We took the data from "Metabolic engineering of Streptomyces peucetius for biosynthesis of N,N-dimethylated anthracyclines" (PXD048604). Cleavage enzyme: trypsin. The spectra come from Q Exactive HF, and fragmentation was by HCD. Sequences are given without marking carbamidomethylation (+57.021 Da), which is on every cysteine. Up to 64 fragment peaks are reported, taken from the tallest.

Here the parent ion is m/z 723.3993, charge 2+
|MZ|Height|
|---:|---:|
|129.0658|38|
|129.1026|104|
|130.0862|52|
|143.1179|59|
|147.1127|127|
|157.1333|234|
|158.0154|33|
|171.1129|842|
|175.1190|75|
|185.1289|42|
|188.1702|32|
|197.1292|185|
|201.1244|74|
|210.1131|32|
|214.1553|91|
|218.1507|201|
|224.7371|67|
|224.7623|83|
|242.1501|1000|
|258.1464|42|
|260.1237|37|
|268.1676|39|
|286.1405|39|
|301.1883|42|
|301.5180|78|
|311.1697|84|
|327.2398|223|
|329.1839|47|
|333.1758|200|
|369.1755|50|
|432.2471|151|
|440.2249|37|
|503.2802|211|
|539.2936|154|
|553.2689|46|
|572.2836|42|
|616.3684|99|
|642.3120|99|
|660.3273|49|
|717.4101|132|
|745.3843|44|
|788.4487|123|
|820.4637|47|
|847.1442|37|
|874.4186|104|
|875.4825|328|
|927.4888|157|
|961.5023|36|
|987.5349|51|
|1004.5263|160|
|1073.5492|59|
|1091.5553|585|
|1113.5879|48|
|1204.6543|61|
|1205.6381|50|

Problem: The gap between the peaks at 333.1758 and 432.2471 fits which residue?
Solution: The gap is 99.0713, which matches valine (V), residue mass 99.0684.

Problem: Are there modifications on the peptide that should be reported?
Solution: No.

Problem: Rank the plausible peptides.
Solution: IGAISESATLAVDAK
Estimated probability: 99%

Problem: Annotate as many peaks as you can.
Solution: {"242.1501": "b3", "171.1129": "b2", "1091.5553": "y11", "875.4825": "y9", "157.1333": "int AI-CO", "503.2802": "y5", "218.1507": "y2", "333.1758": "y3", "1004.5263": "y10", "432.2471": "y4", "717.4101": "y7", "147.1127": "y1", "788.4487": "y8", "129.1026": "y1-H2O", "616.3684": "y6", "214.1553": "a3", "201.1244": "y2-NH3", "1204.6543": "y12", "143.1179": "a2", "1073.5492": "y11-H2O", "130.0862": "y1-NH3", "329.1839": "int GAIS", "185.1289": "int AI", "286.1405": "int AVD", "129.0658": "int GA", "260.1237": "int SAT"}